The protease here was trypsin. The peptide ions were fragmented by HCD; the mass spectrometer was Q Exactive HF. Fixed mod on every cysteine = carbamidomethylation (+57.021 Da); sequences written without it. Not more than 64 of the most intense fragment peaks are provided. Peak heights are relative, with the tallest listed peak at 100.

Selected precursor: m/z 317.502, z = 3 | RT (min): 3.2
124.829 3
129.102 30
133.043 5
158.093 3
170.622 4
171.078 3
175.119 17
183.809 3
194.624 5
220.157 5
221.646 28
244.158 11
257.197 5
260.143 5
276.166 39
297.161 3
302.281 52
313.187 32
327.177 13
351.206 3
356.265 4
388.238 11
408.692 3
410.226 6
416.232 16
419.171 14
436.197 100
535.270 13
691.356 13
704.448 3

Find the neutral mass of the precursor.
949.484 Da = 3 × (m/z − 1.00728).

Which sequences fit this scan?
- MKGVVCTR | 99%

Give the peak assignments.
175.119 -> y1, 276.166 -> y2, 436.197 -> y3, 535.270 -> y4, 691.356 -> y6, 410.226 -> y7²⁺, 260.143 -> b2, 416.232 -> b4, 158.093 -> y1-NH3, 419.171 -> y3-NH3, 388.238 -> a4, 133.043 -> imm. C(cam)

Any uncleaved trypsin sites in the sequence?
Missed after K2; count 1.

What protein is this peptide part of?
Myelin P2 protein (PMP2, P02689), residues 120 to 127.

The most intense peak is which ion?
Assignment for m/z 436.197: y3, i.e. the last 3 residues (CTR), charge 1+.

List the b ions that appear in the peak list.
b2 and b4.